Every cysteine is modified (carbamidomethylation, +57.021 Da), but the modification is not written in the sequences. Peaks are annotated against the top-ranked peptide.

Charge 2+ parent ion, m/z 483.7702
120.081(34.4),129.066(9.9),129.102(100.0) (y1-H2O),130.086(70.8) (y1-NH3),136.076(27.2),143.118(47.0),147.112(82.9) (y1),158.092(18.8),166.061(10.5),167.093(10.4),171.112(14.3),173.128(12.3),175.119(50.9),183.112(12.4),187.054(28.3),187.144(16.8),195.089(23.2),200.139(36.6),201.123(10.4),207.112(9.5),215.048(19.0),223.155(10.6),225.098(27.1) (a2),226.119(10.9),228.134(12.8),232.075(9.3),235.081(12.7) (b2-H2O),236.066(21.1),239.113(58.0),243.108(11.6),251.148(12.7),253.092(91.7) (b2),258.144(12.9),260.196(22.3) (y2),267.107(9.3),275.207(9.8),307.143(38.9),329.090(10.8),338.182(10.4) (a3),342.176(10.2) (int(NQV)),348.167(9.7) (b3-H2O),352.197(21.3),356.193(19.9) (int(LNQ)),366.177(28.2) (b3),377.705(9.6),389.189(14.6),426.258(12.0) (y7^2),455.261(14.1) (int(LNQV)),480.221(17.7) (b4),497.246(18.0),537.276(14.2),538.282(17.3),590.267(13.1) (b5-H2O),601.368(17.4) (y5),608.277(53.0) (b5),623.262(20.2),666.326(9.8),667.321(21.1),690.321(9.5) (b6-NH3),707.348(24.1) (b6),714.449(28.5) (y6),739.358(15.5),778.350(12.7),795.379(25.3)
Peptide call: DHLNQVIK
Estimated confidence: firm, 99%
Next best: -
Formula: C42H71N13O13 | Calculated monoisotopic mass: 965.5294 Da | Explained intensity: 45% | Bond coverage: 7 of 7 | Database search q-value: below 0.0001 | Protein match: Protein disulfide-isomerase-like protein of the testis (Pdilt, Q9DAN1) | Stretches of unproven order: none

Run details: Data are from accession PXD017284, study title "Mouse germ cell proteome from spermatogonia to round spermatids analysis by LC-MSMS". The sample under study is from Mus musculus. The sample: material: male germ cells; time: round spermatids; fraction: fraction 1. Protease used: trypsin. Instrument: Q Exactive HF (fragmentation by HCD).